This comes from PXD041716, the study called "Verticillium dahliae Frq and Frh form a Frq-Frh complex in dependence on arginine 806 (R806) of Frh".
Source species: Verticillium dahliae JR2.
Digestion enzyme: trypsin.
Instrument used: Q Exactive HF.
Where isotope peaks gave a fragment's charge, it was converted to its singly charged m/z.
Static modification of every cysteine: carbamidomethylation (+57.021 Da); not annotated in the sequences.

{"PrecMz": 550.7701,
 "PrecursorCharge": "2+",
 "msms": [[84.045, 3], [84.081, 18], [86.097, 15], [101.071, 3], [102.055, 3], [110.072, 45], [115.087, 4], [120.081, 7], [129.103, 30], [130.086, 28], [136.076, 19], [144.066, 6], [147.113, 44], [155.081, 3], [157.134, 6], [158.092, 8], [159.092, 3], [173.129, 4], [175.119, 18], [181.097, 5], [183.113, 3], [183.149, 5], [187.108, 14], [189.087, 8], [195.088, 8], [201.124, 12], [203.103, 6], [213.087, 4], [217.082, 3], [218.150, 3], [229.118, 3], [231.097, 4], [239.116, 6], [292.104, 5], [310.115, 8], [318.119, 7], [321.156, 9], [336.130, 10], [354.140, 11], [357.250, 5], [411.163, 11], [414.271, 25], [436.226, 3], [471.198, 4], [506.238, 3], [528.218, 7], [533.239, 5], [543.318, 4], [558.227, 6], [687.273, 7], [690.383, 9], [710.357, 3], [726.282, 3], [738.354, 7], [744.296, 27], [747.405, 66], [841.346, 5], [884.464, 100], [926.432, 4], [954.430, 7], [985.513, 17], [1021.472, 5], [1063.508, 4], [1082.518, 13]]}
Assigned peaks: y1 = 147.113; y3 = 357.250; y4 = 414.271; y5 = 543.318; y6 = 690.383; y7 = 747.405; y8 = 884.464; y9 = 985.513; b2 = 217.082; b3 = 354.140; b4 = 411.163; b5 = 558.227; b6 = 687.273; b7 = 744.296; b8 = 841.346; b9 = 954.430; y1-18 = 129.103; y1-17 = 130.086; b3-18 = 336.130; b7-18 = 726.282; a2 = 189.087; a9 = 926.432; int(GP) = 155.081; int(HG) = 195.088; int(TH) = 239.116; int(HGFE) = 471.198; imm(E-18) = 84.045; imm(K-17) = 84.081; imm(L/I) = 86.097; imm(E) = 102.055; imm(H) = 110.072; imm(F) = 120.081
Peptide matches:
* DTHGFEGPIK (confidence 99%)
Formula: C49H73N13O16; Calculated mass: 1099.5298 Da; Precursor mass error: -3.8 ppm; Share of listed intensity explained: 72%; Cleavages seen: 9 of 9; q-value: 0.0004